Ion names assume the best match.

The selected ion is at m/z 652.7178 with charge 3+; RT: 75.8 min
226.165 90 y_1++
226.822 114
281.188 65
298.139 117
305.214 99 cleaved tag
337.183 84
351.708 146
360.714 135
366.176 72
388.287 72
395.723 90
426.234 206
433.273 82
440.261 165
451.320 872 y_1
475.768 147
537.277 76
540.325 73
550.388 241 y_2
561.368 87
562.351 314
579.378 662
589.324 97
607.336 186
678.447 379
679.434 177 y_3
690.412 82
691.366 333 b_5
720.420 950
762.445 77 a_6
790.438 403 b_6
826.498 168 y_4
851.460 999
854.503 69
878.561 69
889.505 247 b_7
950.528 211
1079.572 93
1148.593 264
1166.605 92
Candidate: (tmtpro)-NAGSGVVLQFEVK(tmtpro)
Reliability: almost certain, 99%
Modifications: a TMTpro tag on the N-terminus and a TMTpro tag on K13
Theoretical neutral mass: 1955.1337 Da
Error: -1.1 ppm
Share of listed intensity explained: 30%
Backbone bonds with an ion: 7 of 12
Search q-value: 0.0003
Species: Bdellovibrio bacteriovorus
Order taken from the database: N1-G5, L8-Q9

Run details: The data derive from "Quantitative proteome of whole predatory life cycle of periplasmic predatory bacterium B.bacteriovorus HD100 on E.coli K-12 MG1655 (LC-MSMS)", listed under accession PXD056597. The sample was prepared from Bdellovibrio bacteriovorus HD100. Experimental condition: strain: HD100 and K-12 MG1655; material: cell pellet; genotype: wild type; medium: Ca/HEPES buffer. Protease for the digest: trypsin. Note that the instrument was Orbitrap Fusion Lumos.